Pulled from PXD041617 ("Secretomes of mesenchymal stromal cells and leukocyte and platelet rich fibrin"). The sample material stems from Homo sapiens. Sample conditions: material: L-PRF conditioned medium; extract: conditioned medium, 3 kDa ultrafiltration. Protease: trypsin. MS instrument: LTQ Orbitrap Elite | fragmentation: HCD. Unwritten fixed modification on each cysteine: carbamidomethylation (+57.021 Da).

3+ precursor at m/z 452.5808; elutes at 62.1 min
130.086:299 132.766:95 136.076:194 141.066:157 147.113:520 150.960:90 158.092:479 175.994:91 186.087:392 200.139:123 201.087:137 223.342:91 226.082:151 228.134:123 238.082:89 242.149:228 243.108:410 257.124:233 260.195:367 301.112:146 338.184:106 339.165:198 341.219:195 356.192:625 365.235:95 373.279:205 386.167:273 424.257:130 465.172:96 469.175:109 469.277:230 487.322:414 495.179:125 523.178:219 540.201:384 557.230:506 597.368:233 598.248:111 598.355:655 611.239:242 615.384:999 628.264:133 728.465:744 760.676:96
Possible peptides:
- NAAENGAIQNLIK (confidence 0.99)
Mods: none; Formula: C57H98N18O20; Calculated monoisotopic mass: 1354.7205 Da; Precursor error: +0.1 ppm; Cleavages seen: 10 of 12; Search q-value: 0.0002; Taxon: Homo sapiens; Precursor neutral mass: 1354.721 Da; Order taken from the database: N1-A2, N5-G6
Fragment matches:
130.086 y1-17
147.113 y1
158.092 a2
186.087 b2
200.139 internal NL-28
201.087 internal AE
228.134 internal NL
242.149 internal IQ
243.108 internal QN
257.124 b3
260.195 y2
301.112 internal ENG
341.219 internal NLI
356.192 internal IQN
373.279 y3
386.167 b4
469.277 internal IQNL
487.322 y4
540.201 b6-17
557.230 b6
598.355 y5-17
611.239 b7-17
615.384 y5
628.264 b7
728.465 y6